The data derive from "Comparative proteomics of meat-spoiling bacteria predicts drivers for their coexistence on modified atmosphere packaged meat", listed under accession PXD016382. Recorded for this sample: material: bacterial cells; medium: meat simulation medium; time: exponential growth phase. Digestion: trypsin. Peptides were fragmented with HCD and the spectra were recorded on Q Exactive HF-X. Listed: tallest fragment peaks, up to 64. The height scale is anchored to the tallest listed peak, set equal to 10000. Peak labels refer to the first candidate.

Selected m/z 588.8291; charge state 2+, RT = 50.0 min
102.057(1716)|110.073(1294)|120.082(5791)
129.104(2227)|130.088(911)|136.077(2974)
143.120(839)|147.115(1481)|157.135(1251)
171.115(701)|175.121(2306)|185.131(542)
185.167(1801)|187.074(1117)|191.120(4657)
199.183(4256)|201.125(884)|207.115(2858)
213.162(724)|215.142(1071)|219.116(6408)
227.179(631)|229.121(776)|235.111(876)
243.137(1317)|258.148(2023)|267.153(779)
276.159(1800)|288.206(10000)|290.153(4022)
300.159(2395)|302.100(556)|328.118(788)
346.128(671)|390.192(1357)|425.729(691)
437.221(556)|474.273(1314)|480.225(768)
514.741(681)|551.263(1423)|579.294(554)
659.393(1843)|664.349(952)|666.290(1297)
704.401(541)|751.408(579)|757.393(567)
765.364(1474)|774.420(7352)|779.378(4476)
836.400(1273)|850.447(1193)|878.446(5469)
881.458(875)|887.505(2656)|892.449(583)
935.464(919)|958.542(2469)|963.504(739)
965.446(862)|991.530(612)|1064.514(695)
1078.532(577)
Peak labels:
- y1+ +R, 175.121
- y6+, 659.393
- y7+ +N[Deamidated], 774.420
- y8+ +L, 887.505
- y9+ +A, 958.542
- b2+ +AF, 219.116
- b3+ +A, 290.153
- y7-NH3+, 757.393
- a2+, 191.120
- int ALN[Deamidated], 300.159
- imm. F, 120.082
Peptide candidates:
  AFALN[Deamidated]GTNLVR (firm, 98%)
Mods: deamidation on N5; Monoisotopic mass: 1175.6299 Da; Explained intensity: 34%; Bond coverage: 5 of 10; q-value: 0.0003; Observed mass: 1175.644 Da; Residues whose order the peaks leave open: A1-F2, G6-V10